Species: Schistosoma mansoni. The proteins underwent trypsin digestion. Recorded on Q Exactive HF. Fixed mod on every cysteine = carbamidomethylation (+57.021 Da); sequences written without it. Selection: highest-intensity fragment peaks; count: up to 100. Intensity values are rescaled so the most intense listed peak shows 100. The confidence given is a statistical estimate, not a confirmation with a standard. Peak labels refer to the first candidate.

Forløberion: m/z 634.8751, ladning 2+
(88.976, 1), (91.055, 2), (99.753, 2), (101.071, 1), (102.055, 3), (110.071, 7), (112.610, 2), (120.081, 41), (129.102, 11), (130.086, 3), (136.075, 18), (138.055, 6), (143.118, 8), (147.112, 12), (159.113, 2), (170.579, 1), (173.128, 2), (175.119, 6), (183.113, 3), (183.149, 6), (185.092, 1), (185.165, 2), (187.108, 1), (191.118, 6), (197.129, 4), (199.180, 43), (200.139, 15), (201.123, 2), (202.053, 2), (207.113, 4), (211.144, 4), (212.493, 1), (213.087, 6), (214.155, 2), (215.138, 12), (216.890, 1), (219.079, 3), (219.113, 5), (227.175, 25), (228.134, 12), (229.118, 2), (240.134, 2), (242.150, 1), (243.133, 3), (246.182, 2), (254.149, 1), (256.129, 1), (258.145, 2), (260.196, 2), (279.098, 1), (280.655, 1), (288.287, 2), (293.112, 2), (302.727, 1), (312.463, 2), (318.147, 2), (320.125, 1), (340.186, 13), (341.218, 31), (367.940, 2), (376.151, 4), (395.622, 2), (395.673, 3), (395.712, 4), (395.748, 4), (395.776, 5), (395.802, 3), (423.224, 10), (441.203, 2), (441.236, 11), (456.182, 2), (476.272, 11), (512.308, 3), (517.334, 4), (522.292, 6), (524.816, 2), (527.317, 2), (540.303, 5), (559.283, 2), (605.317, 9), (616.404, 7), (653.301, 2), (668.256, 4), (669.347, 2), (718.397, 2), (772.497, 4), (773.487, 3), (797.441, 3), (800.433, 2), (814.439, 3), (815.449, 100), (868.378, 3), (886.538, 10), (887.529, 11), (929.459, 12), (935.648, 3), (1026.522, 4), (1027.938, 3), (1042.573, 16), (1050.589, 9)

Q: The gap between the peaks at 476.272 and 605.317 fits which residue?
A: Measured gap 129.045 versus residue mass 129.043: a match to glutamate (E).

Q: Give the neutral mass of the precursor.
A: From (m/z − 1.00728) × 2 we get 1267.736 Da.

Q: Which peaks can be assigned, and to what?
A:
147.11: y1+ +K
476.27: y4+ +TVE
605.32: y5+ +E
718.40: y6+ +L
815.45: y7+ +P
1042.57: y9+ +NI
227.18: b2+ +LI
341.22: b3+ +N
129.10: y1-H2O+
130.09: y1-NH3+
258.15: y2-H2O+
797.44: y7-H2O+
199.18: a2+
340.19: int. PLE
441.24: int. PLET
540.30: int. PLETV
669.35: int. PLETVE
102.06: imm. E

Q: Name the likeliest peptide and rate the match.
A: LINIPLETVEK, 99%

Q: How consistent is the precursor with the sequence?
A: The deviation from the calculated m/z of 634.8767 is -2.4 ppm.

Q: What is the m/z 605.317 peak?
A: It is y5+ at m/z 605.317: the last 5 residues (ETVEK), charge 1+.